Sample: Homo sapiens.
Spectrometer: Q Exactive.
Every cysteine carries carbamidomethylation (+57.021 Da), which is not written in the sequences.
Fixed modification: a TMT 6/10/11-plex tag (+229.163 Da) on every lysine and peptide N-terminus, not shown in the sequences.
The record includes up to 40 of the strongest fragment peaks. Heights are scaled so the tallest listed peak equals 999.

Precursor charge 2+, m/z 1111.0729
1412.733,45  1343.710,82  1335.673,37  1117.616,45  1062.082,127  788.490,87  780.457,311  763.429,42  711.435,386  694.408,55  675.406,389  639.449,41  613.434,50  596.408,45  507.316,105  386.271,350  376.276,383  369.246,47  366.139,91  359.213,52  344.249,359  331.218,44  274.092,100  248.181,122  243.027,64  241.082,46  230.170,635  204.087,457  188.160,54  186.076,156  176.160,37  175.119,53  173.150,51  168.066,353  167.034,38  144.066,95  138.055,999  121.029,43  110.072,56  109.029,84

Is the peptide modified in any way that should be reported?
Yes, specifically phosphorylation on S5.

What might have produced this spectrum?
{"RPLDS[+79.9663]PEAEELPAMK": "99%"}

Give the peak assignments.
{"376.28": "y1", "507.32": "y2", "675.41": "y4", "788.49": "y5", "1117.62": "y8", "1343.71": "y10", "386.27": "b1", "596.41": "b3", "711.44": "b4", "1412.73": "y11-H3PO4", "694.41": "b4-NH3", "780.46": "b5-H3PO4", "1335.67": "b10-H3PO4", "1062.08": "precursor-H3PO4(2+)", "230.17": "tag ion"}

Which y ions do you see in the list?
y1, y2, y4, y5, y8 and y10.

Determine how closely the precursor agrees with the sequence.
+2.0 ppm, based on a calculated m/z of 1111.0706.

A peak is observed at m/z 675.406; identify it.
The ion y4 gives the peak at m/z 675.406; it corresponds to the last 4 residues (PAMK), charge 1+.

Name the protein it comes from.
Transcription initiation factor TFIID subunit 3 (TAF3, Q5VWG9), residues 179 to 193.